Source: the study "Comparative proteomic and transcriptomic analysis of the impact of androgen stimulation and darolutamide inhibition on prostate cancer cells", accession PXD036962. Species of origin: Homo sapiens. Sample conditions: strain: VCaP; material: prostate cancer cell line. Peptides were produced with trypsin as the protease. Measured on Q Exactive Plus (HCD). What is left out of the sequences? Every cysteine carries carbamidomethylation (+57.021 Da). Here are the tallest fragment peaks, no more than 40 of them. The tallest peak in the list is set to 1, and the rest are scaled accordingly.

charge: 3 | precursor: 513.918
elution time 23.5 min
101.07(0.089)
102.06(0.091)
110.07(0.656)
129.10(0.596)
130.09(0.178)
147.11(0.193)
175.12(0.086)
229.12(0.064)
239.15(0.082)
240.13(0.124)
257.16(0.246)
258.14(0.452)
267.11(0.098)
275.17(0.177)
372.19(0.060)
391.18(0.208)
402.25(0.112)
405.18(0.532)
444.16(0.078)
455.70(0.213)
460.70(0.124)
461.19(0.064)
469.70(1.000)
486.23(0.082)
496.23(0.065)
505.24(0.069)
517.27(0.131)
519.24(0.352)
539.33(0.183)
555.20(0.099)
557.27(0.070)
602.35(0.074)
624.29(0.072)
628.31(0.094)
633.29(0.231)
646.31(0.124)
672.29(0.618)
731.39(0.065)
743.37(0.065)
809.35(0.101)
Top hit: RAEEADHEVLDQK, 99%
Elemental formula: C63H102N20O25
Share of listed intensity explained: 78%
Bonds covered: 8 of 12
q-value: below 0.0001
Source protein: Golgin subfamily B member 1 (GOLGB1, Q14789)
Position in protein: 584-596
Organism: Homo sapiens
Residues the ladder does not order: R1-E4, L10-D11
Peak assignments: 101.07 = imm(Q) | 102.06 = imm(E) | 110.07 = imm(H) | 129.10 = y1-H2O | 130.09 = y1-NH3 | 147.11 = y1 | 229.12 = internal EV | 257.16 = y2-H2O | 258.14 = y2-NH3 | 267.11 = internal HE | 275.17 = y2 | 372.19 = y3-H2O | 405.18 = b7^2+ | 460.70 = b8-H2O^2+ | 461.19 = b8-NH3^2+ | 469.70 = b8^2+ | 486.23 = b4 | 519.24 = b9^2+ | 557.27 = b5 | 602.35 = y5 | 624.29 = b11-H2O^2+ | 633.29 = b11^2+ | 672.29 = b6 | 731.39 = y6 | 809.35 = b7